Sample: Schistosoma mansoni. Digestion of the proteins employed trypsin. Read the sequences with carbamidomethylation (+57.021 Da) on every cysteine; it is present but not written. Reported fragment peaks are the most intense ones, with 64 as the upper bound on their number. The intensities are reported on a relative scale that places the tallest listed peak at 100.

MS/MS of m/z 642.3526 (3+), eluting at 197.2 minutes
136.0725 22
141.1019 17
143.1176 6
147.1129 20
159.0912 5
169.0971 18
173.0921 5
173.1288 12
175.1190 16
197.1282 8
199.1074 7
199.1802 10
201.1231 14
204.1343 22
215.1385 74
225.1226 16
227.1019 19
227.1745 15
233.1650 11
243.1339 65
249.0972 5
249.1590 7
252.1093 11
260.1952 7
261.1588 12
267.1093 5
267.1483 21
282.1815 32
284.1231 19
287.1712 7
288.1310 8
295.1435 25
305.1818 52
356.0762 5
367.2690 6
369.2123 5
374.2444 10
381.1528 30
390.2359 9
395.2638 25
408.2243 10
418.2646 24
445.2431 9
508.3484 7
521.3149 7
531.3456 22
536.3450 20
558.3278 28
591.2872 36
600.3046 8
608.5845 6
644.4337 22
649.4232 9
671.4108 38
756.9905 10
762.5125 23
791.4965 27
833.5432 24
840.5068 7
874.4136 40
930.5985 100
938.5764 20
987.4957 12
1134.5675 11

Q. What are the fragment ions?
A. 147.11 -> y(1) | 204.13 -> y(2) | 305.18 -> y(3) | 418.26 -> y(4) | 531.35 -> y(5) | 644.43 -> y(6) | 791.50 -> y(7) | 938.58 -> y(8) | 252.11 -> b(3) | 381.15 -> b(4) | 591.29 -> b(6) | 874.41 -> b(9) | 987.50 -> b(10) | 1134.57 -> b(11) | 287.17 -> y(3)-H2O | 201.12 -> y(4)-NH3^2 | 284.12 -> int(PEG) | 374.24 -> int(FLL) | 521.31 -> int(IFFL)

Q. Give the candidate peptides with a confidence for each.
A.
1. GGHEPLPEGIFFLLLTGK | confident